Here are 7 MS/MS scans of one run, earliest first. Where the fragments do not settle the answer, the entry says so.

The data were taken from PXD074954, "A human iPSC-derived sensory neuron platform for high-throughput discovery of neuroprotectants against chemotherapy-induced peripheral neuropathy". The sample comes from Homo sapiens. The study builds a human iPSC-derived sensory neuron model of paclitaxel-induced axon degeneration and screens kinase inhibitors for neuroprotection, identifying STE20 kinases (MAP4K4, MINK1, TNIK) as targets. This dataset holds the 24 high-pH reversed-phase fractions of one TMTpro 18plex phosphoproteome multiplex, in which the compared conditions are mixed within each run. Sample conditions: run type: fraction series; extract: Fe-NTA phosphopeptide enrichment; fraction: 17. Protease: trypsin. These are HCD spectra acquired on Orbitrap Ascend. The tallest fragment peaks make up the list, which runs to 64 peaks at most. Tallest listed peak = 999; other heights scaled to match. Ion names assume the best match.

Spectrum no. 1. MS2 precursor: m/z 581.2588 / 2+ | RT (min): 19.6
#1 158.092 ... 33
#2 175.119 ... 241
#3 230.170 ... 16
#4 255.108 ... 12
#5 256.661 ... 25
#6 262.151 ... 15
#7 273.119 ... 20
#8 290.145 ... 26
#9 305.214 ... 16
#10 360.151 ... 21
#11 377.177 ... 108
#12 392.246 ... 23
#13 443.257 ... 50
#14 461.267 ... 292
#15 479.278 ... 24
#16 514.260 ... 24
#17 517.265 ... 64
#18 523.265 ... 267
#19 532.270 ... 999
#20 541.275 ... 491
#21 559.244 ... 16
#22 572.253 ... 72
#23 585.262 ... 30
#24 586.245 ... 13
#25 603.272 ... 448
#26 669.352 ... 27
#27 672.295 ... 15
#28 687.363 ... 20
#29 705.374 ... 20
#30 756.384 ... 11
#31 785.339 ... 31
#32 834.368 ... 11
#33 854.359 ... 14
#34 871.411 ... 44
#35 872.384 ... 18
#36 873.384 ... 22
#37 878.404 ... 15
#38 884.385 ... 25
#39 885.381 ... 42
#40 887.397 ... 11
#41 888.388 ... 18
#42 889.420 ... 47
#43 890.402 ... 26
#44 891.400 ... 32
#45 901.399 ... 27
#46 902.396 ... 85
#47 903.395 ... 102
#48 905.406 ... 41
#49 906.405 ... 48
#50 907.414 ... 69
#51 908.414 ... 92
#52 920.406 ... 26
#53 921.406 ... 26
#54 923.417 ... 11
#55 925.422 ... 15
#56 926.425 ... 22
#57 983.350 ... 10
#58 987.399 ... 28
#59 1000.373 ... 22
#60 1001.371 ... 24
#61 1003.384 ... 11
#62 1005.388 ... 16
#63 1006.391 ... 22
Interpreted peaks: 175.119 [y1], 290.145 [y2], 377.177 [y3], 603.272 [y5], 392.246 [b1], 559.244 [b2], 785.339 [b4], 987.399 [b6], 158.092 [y1-17], 273.119 [y2-17], 360.151 [y3-17], 585.262 [y5-18], 586.245 [y5-17], 672.295 [y6-98], 461.267 [b2-98], 687.363 [b4-98], 854.359 [b5-18], 889.420 [b6-98], 532.270 [prec-98(2+)], 572.253 [prec-18(2+)], 305.214 [cleaved tag]
Putative IDs: {"(+304.21)-SS(+79.97)PESDR": "99%"}
Cleavages seen: 5 of 6

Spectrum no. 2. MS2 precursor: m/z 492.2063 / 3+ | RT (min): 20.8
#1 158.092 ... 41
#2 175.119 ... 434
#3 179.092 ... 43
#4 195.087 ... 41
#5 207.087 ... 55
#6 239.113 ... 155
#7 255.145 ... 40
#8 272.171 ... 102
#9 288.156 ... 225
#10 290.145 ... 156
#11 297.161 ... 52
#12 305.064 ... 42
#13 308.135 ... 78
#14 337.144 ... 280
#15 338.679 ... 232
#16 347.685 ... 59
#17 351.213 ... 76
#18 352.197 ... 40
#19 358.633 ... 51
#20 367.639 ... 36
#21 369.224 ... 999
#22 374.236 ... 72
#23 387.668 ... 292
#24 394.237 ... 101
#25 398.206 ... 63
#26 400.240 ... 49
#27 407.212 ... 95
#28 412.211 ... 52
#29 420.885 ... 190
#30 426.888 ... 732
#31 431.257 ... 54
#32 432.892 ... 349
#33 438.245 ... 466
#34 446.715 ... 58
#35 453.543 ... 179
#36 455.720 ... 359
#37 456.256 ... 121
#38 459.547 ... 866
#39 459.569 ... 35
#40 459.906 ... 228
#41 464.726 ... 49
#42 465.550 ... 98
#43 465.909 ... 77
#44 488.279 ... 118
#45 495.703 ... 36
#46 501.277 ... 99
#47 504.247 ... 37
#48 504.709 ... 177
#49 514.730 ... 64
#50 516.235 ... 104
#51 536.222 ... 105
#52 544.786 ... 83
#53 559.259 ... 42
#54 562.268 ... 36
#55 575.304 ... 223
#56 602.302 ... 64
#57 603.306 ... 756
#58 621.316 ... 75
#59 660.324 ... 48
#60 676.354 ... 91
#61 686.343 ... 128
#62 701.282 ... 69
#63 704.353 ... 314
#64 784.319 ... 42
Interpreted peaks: 175.119 [y1], 272.171 [y2], 369.224 [y3], 536.222 [y4], 337.144 [y5(2+)], 387.668 [y6(2+)], 701.282 [b4], 158.092 [y1-17], 255.145 [y2-17], 351.213 [y3-18], 352.197 [y3-17], 438.245 [y4-98], 575.304 [y5-98], 288.156 [y5-98(2+)], 676.354 [y6-98], 338.679 [y6-98(2+)], 431.257 [b2-98], 488.279 [b3-98], 603.306 [b4-98], 704.353 [b5-98], 784.319 [b5-18], 504.709 [b7-98(2+)], 459.547 [prec-98(3+)], 239.113 [TH internal], 305.064 [HS(+79.97) internal]
Putative IDs: {"(+304.21)-S(+79.97)GGDTHS(+79.97)PPR": "99%"}
Cleavages seen: 6 of 9

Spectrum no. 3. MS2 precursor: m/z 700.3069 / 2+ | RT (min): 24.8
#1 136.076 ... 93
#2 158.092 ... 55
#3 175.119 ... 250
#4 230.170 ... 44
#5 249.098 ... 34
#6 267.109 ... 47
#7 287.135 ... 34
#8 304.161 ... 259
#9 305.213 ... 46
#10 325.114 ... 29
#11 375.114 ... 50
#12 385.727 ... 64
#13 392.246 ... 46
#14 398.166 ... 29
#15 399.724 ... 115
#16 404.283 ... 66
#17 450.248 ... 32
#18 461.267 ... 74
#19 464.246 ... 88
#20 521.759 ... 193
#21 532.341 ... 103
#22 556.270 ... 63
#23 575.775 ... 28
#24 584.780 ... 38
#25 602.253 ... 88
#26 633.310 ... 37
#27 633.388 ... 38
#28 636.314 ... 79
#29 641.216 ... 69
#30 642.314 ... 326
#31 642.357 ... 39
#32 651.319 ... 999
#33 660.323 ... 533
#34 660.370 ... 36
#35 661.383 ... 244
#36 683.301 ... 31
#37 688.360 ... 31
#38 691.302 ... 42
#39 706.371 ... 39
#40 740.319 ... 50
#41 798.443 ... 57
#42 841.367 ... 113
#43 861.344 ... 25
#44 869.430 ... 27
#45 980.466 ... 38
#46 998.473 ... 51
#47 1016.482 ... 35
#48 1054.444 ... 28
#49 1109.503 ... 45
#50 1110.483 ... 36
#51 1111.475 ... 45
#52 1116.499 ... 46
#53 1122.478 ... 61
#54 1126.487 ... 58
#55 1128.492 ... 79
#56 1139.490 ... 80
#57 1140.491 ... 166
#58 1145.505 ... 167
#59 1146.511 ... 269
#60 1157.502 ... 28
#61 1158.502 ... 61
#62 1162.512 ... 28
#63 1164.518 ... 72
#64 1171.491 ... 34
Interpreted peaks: 175.119 [y1], 304.161 [y2], 683.301 [y5], 740.319 [y6], 841.367 [y7], 392.246 [b1], 158.092 [y1-17], 287.135 [y2-17], 461.267 [b2-98], 706.371 [b5-98], 869.430 [b6-98], 998.473 [b7-98], 651.319 [prec-98(2+)], 691.302 [prec-18(2+)], 136.076 [imm(Y)], 305.213 [cleaved tag]
Putative IDs: {"(+304.21)-SS(+79.97)TGSYEER": "95%"}
Cleavages seen: 6 of 8

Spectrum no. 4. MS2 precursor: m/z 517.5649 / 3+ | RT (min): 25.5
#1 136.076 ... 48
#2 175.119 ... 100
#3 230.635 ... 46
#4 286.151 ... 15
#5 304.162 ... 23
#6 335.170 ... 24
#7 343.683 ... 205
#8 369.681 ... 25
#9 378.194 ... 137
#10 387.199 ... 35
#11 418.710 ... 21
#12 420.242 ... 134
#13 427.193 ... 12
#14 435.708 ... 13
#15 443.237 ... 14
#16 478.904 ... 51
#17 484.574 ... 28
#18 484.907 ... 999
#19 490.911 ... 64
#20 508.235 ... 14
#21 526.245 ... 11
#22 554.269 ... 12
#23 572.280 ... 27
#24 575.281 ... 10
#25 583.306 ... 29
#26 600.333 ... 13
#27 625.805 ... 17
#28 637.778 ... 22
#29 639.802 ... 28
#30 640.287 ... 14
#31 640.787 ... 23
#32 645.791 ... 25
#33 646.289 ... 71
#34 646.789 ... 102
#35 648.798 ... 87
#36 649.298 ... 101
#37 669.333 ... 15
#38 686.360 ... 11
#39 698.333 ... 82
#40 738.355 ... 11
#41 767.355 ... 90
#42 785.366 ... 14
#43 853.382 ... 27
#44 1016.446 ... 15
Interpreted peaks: 175.119 [y1], 304.162 [y2], 230.635 [y3(2+)], 686.360 [y5], 343.683 [y5(2+)], 420.242 [b1], 583.306 [b2], 698.333 [b3], 286.151 [y2-18], 443.237 [y3-17], 572.280 [y4-17], 669.333 [y5-17], 335.170 [y5-17(2+)], 378.194 [y6-98(2+)], 435.708 [y7-98(2+)], 767.355 [b4-98], 575.281 [b7-98(2+)], 639.802 [b8-98(2+)], 484.907 [prec-98(3+)], 136.076 [imm(Y)]
Putative IDs: {"(+304.21)-DYDS(+79.97)PERER": "99%"}
Cleavages seen: 7 of 8

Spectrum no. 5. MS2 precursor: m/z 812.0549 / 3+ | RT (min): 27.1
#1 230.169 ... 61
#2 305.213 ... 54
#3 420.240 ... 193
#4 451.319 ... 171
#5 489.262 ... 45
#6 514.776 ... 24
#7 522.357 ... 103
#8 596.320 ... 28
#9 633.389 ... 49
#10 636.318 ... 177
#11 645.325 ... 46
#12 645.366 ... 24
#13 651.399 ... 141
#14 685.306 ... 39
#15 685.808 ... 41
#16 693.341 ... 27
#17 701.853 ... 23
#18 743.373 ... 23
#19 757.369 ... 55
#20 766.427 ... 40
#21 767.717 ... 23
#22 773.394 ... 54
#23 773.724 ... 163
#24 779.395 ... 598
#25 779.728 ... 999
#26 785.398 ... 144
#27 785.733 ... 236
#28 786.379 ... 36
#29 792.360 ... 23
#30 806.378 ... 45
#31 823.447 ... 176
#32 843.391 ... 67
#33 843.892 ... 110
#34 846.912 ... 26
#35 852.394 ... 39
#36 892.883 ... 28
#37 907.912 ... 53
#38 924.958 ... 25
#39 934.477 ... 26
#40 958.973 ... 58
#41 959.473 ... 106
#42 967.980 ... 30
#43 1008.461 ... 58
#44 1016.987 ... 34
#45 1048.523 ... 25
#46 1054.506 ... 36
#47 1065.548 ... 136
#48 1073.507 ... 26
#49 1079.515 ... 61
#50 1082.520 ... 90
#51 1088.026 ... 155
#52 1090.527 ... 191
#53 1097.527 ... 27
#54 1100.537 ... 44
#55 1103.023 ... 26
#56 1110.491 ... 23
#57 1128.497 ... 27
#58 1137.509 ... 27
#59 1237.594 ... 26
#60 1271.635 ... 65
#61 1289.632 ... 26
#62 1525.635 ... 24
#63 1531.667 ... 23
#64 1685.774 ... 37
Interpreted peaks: 451.319 [y1], 522.357 [y2], 651.399 [y3], 766.427 [y4], 823.447 [y5], 1065.548 [y7], 1237.594 [y9], 420.240 [b1], 685.306 [b10(2+)], 633.389 [y3-18], 934.477 [y6-17], 1048.523 [y7-17], 958.973 [y16-98(2+)], 489.262 [b2-98], 645.366 [b3-98], 514.776 [b7-98(2+)], 1271.635 [b10-98], 636.318 [b10-98(2+)], 693.341 [b11-98(2+)], 757.369 [b12-98(2+)], 1685.774 [b14-98], 843.391 [b14-98(2+)], 907.912 [b15-98(2+)], 779.395 [prec-98(3+)], 806.378 [prec-17(3+)], 305.213 [cleaved tag], 685.808 [b10(2+) M+1], 779.728 [prec-98(3+) M+1], 843.892 [b14-98(2+) M+1], 959.473 [y16-98(2+) M+1]
Putative IDs: {"(+304.21)-DS(+79.97)RPSQAAGDNQGDEAK(+304.21)": "65%", "(+304.21)-DSRPS(+79.97)QAAGDNQGDEAK(+304.21)": "30%"}

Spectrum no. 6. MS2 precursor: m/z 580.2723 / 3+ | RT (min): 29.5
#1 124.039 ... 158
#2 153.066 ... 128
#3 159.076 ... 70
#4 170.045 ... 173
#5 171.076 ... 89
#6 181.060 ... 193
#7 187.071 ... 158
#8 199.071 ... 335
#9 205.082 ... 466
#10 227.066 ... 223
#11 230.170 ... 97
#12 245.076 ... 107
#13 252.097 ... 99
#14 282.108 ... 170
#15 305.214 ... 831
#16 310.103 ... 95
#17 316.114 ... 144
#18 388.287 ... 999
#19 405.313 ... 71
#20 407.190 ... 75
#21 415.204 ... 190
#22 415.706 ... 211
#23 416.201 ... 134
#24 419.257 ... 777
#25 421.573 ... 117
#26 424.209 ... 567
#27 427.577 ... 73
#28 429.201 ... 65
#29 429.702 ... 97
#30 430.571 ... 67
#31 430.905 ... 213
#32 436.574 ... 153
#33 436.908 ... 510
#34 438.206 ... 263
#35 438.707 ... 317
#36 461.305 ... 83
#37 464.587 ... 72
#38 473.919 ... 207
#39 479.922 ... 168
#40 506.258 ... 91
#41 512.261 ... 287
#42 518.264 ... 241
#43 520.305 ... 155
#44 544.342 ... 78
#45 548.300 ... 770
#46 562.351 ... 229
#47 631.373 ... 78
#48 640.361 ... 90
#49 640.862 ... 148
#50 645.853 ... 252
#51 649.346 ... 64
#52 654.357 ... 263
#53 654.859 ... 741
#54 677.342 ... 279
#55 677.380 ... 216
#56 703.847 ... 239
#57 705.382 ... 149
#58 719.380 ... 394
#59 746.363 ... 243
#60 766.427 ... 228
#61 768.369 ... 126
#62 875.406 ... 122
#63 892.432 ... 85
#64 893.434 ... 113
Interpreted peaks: 205.082 [y2], 766.427 [y4], 419.257 [b1], 548.300 [b2], 677.342 [b3], 187.071 [y2-18], 316.114 [y3-18], 746.363 [b4-98], 875.406 [b5-98], 654.357 [b6-98(2+)], 520.305 [a2], 649.346 [a3], 677.380 [K(+304.21)ED internal], 305.214 [cleaved tag]
Putative IDs: {"(+304.21)-NEES(+79.97)EK(+304.21)EDA": "99%"}
Cleavages seen: 5 of 8

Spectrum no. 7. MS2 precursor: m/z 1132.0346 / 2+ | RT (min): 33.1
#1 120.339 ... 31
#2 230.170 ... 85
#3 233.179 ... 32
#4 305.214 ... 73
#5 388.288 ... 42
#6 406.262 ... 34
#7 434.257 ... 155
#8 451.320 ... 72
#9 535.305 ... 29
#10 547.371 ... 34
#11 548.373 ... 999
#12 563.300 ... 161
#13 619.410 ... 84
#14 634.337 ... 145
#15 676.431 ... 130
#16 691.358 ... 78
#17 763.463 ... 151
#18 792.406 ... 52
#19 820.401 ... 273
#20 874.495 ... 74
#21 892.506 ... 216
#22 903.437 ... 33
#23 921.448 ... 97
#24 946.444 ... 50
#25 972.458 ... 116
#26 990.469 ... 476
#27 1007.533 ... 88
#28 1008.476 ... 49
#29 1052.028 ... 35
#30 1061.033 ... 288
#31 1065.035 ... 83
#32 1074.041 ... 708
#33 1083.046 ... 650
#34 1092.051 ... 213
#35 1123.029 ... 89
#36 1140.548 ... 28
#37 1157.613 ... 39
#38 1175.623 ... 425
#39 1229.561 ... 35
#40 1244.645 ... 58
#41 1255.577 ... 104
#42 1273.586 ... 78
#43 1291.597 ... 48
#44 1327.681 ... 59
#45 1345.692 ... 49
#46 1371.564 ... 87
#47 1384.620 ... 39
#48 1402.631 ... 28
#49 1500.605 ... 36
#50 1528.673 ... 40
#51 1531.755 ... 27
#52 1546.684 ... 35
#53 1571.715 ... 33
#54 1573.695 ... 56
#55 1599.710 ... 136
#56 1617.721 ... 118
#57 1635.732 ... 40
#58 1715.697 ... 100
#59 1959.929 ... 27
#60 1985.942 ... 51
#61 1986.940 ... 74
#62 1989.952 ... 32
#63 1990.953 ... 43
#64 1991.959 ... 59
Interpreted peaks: 451.320 [y1], 548.373 [y2], 619.410 [y3], 676.431 [y4], 763.463 [y5], 892.506 [y6], 1007.533 [y7], 1175.623 [y9], 434.257 [b1], 563.300 [b2], 634.337 [b3], 691.358 [b4], 820.401 [b5], 921.448 [b6], 1371.564 [b10], 1500.605 [b11], 1715.697 [b14], 874.495 [y6-18], 1157.613 [y9-18], 1244.645 [y10-98], 1345.692 [y11-98], 1531.755 [y13-98], 903.437 [b6-18], 990.469 [b7-98], 1273.586 [b10-98], 1402.631 [b11-98], 1546.684 [b13-98], 1617.721 [b14-98], 406.262 [a1], 535.305 [a2], 792.406 [a5], 1083.046 [prec-98(2+)], 1123.029 [prec-18(2+)], 305.214 [cleaved tag]
Putative IDs: {"(+304.21)-EEAGETS(+79.97)PADESGAPK(+304.21)": "99%"}
Cleavages seen: 14 of 15